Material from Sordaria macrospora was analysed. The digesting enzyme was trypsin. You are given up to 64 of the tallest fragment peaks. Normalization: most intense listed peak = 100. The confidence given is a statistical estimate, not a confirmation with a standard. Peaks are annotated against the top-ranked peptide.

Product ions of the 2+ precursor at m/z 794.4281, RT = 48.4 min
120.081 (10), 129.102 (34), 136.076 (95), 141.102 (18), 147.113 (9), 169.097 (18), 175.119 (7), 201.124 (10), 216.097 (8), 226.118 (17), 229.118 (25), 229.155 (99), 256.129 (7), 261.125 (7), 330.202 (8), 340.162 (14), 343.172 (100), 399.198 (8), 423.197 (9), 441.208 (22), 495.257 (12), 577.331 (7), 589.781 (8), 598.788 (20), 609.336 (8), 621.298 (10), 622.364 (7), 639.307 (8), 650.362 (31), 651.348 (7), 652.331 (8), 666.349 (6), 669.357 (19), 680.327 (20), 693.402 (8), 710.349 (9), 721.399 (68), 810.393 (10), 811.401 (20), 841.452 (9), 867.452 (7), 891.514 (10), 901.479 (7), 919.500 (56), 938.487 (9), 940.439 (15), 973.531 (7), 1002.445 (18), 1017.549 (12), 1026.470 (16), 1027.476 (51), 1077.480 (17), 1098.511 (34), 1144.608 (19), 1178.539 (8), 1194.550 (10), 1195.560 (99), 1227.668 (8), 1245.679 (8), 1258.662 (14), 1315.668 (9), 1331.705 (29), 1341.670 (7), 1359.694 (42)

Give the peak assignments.
229.155 [y2 +PL], 330.202 [y3 +T], 669.357 [y6 +PQN], 867.452 [y8 +PT], 938.487 [y9 +A], 1245.679 [y12 +PPI], 343.172 [b3 +RAD], 650.362 [b6 +PPI], 721.399 [b7 +A], 919.500 [b9 +PT], 1144.608 [b11 +PQ], 1258.662 [b12 +N], 1359.694 [b13 +T], 651.348 [y6-H2O], 652.331 [y6-NH3], 1227.668 [y12-H2O], 423.197 [b4-NH3], 901.479 [b9-H2O], 622.364 [a6], 693.402 [a7], 1331.705 [a13], 340.162 [int PQN], 441.208 [int TPQN], 577.331 [int PPIAPT], 639.307 [int PTPQNT]

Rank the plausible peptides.
RADPPIAPTPQNTPL (prob. 0.99)

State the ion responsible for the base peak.
m/z 343.172 is due to b3, that is, the first 3 residues (RAD), charge 1+.